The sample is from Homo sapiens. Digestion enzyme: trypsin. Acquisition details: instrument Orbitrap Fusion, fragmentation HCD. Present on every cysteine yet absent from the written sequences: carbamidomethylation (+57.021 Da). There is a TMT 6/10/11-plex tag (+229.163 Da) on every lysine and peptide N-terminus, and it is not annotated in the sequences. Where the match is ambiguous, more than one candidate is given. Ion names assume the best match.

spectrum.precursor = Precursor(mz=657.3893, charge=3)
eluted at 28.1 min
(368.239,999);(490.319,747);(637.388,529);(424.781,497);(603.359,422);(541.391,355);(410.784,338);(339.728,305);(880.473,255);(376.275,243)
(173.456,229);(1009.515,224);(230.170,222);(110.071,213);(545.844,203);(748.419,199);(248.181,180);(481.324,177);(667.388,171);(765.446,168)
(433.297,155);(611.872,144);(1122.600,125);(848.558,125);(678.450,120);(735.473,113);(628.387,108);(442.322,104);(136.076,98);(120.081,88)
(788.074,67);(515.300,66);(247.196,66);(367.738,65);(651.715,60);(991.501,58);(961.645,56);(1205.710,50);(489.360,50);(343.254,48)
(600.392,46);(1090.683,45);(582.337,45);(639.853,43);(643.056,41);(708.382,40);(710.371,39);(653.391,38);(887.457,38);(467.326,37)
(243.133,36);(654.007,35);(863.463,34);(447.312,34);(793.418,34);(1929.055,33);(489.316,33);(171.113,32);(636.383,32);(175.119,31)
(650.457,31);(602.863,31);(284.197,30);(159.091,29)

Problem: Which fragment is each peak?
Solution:
ion	m/z
y1 +K	376.275
y2 +G	433.297
y3 +G	490.319
y4 +F	637.388
y5 +Q	765.446
y6 +D	880.473
y7 +E	1009.515
y8 +L	1122.600
b1 +L	343.254
b2 +V	442.322
b3 +V	541.391
b4 +H	678.450
b4²⁺	339.728
b5 +G	735.473
b5²⁺	368.239
b6 +L	848.558
b6²⁺	424.781
b7 +L	961.645
b7²⁺	481.324
b8 +E	1090.683
b8²⁺	545.844
b9 +D	1205.710
b9²⁺	603.359
b10²⁺ +Q	667.388
y5-NH3	748.419
y7-H2O	991.501
a4	650.457
precursor-NH3³⁺	651.715
internal-GL	171.113
internal-LE	243.133
internal-GLL	284.197
imm. H	110.071
imm. F	120.081
intact tag	230.170

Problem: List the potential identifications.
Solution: LVVHGLLEDQFGGK
Reliability: firm
Close rivals: none

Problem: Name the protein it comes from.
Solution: Probable E3 ubiquitin-protein ligase HERC1 (HERC1, Q15751), residues 2599 to 2612.

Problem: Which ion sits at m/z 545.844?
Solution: m/z 545.844 is identified as b8²⁺, representing the first 8 residues (LVVHGLLE), charge 2+.

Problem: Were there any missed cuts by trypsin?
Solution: None.